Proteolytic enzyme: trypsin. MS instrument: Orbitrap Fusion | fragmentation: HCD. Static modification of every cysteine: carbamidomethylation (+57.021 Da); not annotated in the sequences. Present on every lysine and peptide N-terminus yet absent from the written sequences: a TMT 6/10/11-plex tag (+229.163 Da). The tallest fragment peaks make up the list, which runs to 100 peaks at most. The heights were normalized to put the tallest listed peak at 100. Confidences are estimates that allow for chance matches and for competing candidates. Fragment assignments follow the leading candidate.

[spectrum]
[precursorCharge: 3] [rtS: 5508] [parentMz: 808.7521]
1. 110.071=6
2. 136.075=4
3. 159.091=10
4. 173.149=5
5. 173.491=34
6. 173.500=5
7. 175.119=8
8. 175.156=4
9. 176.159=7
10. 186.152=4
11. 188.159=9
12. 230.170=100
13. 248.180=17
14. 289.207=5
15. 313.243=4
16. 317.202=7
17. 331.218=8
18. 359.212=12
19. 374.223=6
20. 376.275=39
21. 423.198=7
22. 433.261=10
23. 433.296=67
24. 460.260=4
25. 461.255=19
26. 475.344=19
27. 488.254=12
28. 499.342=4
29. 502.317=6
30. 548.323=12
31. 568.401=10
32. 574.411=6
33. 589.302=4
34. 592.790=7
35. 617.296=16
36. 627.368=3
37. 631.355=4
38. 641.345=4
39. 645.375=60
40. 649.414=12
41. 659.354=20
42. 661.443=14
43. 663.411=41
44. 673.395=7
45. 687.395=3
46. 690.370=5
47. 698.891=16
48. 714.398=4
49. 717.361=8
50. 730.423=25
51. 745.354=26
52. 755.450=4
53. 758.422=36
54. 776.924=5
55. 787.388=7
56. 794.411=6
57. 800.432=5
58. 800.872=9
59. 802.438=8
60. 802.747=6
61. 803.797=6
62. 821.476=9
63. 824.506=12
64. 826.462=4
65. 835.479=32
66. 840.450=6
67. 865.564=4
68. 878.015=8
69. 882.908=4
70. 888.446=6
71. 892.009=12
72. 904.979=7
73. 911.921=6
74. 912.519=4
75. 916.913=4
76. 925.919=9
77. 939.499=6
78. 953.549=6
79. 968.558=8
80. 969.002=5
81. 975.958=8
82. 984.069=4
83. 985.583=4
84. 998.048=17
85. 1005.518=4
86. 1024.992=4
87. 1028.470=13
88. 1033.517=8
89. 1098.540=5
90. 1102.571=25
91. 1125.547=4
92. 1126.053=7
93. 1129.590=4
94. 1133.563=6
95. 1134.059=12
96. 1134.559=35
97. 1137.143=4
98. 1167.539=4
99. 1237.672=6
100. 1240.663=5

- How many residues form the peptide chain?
  Peptide length = 16 residues.

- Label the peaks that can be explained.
  376.28 y1 +K, 475.34 y2 +V, 574.41 y3 +V, 661.44 y4 +S, 824.51 y5 +Y, 953.55 y6 +E, 1240.66 y8 +WT, 698.89 y9^2 +R, 840.45 y12^2 +PAD, 969.00 y14^2 +EQ, 1033.52 y15^2 +E, 359.21 b1 +E, 488.25 b2 +E, 617.30 b3 +E, 745.35 b4 +Q, 1028.47 b7 +PAD, 592.79 b8^2 +R, 800.87 b11^2 +WTE, 925.92 b13^2 +YS, 1024.99 b15^2 +VV, 1167.54 b8-17, 916.91 b13-18^2, 331.22 a1, 460.26 a2, 589.30 a3, 717.36 a4, 802.75 precursor-18^3, 136.08 imm Y, 159.09 imm W, 230.17 cleaved tag

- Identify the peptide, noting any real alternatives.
  EEEQPADRWTEYSVVK (prob. 99%)

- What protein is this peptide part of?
  Titin (A0A480SN35), residues 13614 to 13629 (other genes whose proteins hold it: 19).

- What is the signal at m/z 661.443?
  The ion y4 gives the peak at m/z 661.443; it corresponds to the last 4 residues (SVVK), charge 1+.

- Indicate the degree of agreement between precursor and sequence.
  Calc. m/z 808.7531, error -1.2 ppm.